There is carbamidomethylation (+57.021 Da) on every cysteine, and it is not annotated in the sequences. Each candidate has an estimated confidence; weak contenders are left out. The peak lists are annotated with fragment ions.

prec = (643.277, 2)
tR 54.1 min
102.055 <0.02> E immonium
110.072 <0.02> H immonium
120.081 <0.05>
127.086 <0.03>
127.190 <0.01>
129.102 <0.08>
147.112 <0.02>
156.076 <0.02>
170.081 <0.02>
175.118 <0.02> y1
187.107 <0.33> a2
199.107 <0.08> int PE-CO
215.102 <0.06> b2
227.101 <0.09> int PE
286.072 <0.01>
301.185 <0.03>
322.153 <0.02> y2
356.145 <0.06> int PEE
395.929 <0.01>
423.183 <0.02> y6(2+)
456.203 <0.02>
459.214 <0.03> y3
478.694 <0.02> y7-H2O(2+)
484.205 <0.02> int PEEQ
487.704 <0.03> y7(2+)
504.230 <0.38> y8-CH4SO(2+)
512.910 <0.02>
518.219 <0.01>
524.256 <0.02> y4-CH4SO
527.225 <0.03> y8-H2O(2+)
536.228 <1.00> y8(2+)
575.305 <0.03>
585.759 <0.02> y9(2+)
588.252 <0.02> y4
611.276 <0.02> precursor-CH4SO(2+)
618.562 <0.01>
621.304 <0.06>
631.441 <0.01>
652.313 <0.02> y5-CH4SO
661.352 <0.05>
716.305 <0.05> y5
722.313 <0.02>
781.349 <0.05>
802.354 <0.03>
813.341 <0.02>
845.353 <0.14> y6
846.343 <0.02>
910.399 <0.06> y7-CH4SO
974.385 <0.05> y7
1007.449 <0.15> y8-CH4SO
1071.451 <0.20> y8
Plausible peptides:
  DVPEEQEHM[Oxidation]R: very high
Elemental formula: C51H80N16O21S
Calculated monoisotopic mass: 1284.5405 Da
Intensity explained: 83%
Protein match: 1-acyl-sn-glycerol-3-phosphate acyltransferase epsilon (AGPAT5, Q9NUQ2)
Residues: 269-278
Organism: Homo sapiens
Residues whose order the peaks leave open: none

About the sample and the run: Sample species: Homo sapiens. Recorded for this sample: fraction: 09. Digest: trypsin. The spectra were recorded with HCD fragmentation.